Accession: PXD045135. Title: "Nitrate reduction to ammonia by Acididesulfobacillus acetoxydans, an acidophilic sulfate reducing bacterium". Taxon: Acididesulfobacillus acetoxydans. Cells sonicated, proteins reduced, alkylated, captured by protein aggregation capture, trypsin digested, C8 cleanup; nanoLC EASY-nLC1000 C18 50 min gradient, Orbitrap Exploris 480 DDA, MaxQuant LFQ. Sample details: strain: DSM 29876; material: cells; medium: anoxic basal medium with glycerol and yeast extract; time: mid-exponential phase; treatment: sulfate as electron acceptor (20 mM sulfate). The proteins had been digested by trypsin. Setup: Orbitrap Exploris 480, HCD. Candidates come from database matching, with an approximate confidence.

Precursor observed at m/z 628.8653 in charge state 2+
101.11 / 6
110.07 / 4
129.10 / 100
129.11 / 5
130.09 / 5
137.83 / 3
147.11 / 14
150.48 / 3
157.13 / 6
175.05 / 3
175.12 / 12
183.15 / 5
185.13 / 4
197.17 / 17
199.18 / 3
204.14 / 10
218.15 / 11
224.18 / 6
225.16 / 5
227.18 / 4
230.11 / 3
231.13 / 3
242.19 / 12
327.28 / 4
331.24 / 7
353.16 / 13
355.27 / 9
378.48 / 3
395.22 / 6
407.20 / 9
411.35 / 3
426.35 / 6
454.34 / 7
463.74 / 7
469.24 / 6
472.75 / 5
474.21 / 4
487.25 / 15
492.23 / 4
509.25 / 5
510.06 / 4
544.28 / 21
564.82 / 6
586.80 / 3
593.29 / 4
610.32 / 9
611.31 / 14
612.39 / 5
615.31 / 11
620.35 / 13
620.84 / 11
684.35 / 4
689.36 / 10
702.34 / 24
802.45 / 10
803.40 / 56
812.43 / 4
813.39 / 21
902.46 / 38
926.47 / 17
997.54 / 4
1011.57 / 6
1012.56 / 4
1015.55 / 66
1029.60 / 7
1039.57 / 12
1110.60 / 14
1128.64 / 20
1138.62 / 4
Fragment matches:
  147.11 y1 +K
  204.14 y2 +G
  487.25 y5 +PGE
  544.28 y6 +G
  615.31 y7 +A
  702.34 y8 +S
  803.40 y9 +T
  902.46 y10 +V
  1015.55 y11 +L
  1128.64 y12 +I
  564.82 y12(2+)
  242.19 b2 +KI
  355.27 b3 +L
  454.34 b4 +V
  129.10 y1-H2O
  130.09 y1-NH3
  469.24 y5-H2O
  997.54 y11-H2O
  224.18 b2-H2O
  225.16 b2-NH3
  101.11 a1
  327.28 a3
  426.35 a4
  620.35 prec-NH3(2+)
  199.18 int. IL-CO
  227.18 int. IL
First choice: KILVTSAGPGEGK, confident
Mods: none; Calculated mass: 1255.7136 Da; Intensity explained: 60%; Bond coverage: 10 of 12; Organism: Acididesulfobacillus acetoxydans; Observed mass: 1255.716 Da
Probable second peptide in the scan: ARQEAQEIIAK/2 at m/z 628.86, with y2 218.15, y3 331.24, b6 684.35, b7 813.39, b8 926.47, b9 1039.57, b10 1110.60